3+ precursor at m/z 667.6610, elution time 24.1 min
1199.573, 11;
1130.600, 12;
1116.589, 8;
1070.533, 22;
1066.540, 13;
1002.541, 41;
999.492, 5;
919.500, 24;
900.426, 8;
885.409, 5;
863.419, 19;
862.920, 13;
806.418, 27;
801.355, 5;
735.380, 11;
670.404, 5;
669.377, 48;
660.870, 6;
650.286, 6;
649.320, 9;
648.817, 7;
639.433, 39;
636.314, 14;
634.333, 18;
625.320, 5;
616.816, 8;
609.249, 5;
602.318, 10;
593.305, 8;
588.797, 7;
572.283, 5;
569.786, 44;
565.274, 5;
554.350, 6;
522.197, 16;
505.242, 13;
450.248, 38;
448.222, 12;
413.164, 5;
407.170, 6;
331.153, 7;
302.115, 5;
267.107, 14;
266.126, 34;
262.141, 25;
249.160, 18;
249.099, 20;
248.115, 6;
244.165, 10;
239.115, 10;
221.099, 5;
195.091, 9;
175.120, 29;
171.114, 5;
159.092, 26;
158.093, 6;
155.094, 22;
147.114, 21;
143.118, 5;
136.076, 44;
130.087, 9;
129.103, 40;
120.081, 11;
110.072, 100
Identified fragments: 136.076 -> immonium Y; 158.093 -> y1-17; 175.120 -> y1; 249.160 -> a2; 593.305 -> y5; 862.920 -> y16^2+; 863.419 -> y16^2+ 13C; 885.409 -> b7; 1116.589 -> y11
Proposed peptide: YIDDLKDPGPSGKPYSAR plus a sodium ion in place of a proton (+21.982 Da), site not determined (confidence 0.40)
Measured neutral mass: 1999.961 Da

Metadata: Digestion: trypsin. For these spectra the fragmentation method was HCD.